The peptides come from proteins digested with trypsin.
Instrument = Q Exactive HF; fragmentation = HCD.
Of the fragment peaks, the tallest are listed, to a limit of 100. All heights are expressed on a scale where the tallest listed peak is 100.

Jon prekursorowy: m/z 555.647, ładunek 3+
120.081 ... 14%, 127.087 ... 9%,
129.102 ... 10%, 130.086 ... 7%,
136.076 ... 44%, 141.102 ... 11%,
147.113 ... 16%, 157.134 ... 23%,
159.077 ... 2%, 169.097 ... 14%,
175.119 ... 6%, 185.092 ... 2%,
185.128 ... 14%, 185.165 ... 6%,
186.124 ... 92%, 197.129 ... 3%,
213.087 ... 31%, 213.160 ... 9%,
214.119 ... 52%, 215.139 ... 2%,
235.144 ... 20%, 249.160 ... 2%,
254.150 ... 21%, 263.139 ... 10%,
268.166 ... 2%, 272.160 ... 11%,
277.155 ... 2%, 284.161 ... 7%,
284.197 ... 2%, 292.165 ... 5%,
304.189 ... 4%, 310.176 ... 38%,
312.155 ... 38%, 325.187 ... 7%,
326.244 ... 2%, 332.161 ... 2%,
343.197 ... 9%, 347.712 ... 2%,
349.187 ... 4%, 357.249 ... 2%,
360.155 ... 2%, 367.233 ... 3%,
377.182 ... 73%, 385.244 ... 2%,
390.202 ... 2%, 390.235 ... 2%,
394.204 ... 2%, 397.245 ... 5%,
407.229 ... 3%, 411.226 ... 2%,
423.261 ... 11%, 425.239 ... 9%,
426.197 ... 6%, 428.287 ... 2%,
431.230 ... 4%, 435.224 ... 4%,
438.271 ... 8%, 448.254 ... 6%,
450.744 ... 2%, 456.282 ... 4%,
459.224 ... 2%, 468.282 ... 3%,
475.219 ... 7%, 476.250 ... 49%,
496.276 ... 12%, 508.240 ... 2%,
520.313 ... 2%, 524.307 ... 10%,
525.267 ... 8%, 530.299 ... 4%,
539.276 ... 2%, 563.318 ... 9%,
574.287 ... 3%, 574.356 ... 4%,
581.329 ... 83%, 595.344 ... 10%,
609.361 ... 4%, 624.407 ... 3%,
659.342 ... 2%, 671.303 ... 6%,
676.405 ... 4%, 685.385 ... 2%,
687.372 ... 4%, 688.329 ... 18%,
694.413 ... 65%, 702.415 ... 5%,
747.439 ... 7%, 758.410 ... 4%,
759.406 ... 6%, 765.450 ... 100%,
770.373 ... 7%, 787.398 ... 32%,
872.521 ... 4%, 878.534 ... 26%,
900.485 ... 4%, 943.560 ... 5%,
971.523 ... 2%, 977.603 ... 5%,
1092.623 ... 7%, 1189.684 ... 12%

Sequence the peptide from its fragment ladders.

Precursor neutral mass is 1663.919 Da (m/z 555.647, charge state 3+).

y ions read from the C-terminal end; the starting point is water plus a proton (19.018):
y1 147.113: +128.095 = K
y2 310.176: +163.063 = Y
y3 423.261: +113.085 = L/I
y4 524.307: +101.046 = T
y5 581.329: +57.022 = G
y6 694.413: +113.084 = L/I
y7 765.450: +71.037 = A
y8 878.534: +113.084 = L/I
y9 977.603: +99.069 = V
y10 1092.623: +115.020 = D
y11 1189.684: +97.061 = P
The last y ion falls 475.24 short of MH+, which corresponds to a stretch of undetermined residues

b series, N-terminal residue first, counted from a proton (1.007):
b2 214.119: +213.112 = a gap that may be G + R, or N + V (this step gives no order)
b3 377.182: +163.063 = Y
b4 476.250: +99.068 = V
b6 688.329: +212.079 = a gap that may be D + P (this step gives no order)
b7 787.398: +99.069 = V
b8 900.485: +113.087 = L/I
b9 971.523: +71.038 = A

From these steps alone: [213.112]YVPDVLALGTLYK. Mass does not tell L from I, so L stands for either.

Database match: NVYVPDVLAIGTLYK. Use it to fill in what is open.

213.112 Da is NV, whose residues add up to 213.111.
Calculated mass 1663.919 Da; observed 1663.919 Da.

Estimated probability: 0.99
Fragment annotation:
129.102	y1-18
130.086	y1-17
136.076	Imm-Y
147.113	y1
157.134	LA-28 internal
159.077	GT internal
185.092	PD-28 internal
185.128	LA internal
185.165	VL-28 internal
186.124	a2
197.129	VP internal
213.087	PD internal
213.160	VL internal
214.119	b2
215.139	TL internal
235.144	VY-28 internal
249.160	LY-28 internal
254.150	IGT-18 internal
263.139	VY internal
272.160	IGT internal
277.155	LY internal
284.197	VLA internal
292.165	y2-18
310.176	y2
312.155	VPD internal
343.197	AIGT internal
347.712	y6^2+
349.187	a3
360.155	b3-17
377.182	b3
385.244	IGTL internal
411.226	VPDV internal
423.261	y3
425.239	PDVL internal
435.224	GTLY internal
448.254	a4
459.224	b4-17
475.219	YVPD internal
476.250	b4
496.276	PDVLA internal
524.307	y4
563.318	y5-18
581.329	y5
595.344	y11^2+
609.361	PDVLAI internal
671.303	b6-17
676.405	y6-18
688.329	b6
694.413	y6
747.439	y7-18
759.406	a7
765.450	y7
770.373	b7-17
787.398	b7
878.534	y8
900.485	b8
971.523	b9
977.603	y9
1092.623	y10
1189.684	y11